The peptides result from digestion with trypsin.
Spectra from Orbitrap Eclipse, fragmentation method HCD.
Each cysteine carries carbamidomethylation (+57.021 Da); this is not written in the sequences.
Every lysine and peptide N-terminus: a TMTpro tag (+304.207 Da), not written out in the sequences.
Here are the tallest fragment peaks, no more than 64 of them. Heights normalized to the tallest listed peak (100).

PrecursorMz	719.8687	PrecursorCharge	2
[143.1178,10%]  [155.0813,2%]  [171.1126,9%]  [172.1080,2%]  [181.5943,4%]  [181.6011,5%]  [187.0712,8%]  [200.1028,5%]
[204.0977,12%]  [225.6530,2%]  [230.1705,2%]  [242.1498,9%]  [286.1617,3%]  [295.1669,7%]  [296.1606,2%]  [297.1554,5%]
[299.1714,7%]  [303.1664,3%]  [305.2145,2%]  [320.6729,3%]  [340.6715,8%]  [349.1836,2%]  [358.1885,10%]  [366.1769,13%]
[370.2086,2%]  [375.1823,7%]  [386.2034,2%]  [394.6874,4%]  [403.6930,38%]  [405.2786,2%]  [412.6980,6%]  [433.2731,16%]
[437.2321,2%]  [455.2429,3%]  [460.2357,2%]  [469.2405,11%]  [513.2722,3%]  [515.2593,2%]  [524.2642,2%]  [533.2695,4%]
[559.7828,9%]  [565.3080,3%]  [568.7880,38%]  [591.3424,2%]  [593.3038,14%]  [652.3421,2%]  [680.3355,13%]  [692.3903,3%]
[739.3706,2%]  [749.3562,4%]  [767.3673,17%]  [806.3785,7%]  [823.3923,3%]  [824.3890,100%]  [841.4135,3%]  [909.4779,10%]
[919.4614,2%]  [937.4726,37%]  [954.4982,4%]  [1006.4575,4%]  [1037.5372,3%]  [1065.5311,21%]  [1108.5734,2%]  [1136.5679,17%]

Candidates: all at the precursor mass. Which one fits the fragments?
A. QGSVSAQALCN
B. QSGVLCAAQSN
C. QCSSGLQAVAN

QCSSGLQAVAN, listed as C. b and y ions that find a matching peak: 2 for A, 3 for B and 11 for C.

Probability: 99%
Labelled peaks:
- 143.1178: GL-CO internal
- 171.1126: GL internal
- 172.1080: QA-CO internal
- 187.0712: y2-NH3
- 200.1028: QA internal
- 204.0977: y2
- 242.1498: LQ internal
- 299.1714: GLQ internal
- 303.1664: y3
- 305.2145: intact tag
- 370.2086: GLQA internal
- 386.2034: SGLQ internal
- 405.2786: a1
- 433.2731: b1
- 565.3080: a2
- 593.3038: b2
- 652.3421: a3
- 680.3355: b3
- 739.3706: a4
- 749.3562: b4-H2O
- 767.3673: b4
- 806.3785: b5-H2O
- 824.3890: b5
- 909.4779: a6
- 919.4614: b6-H2O
- 937.4726: b6
- 1006.4575: y10
- 1037.5372: a7
- 1065.5311: b7
- 1108.5734: a8
- 1136.5679: b8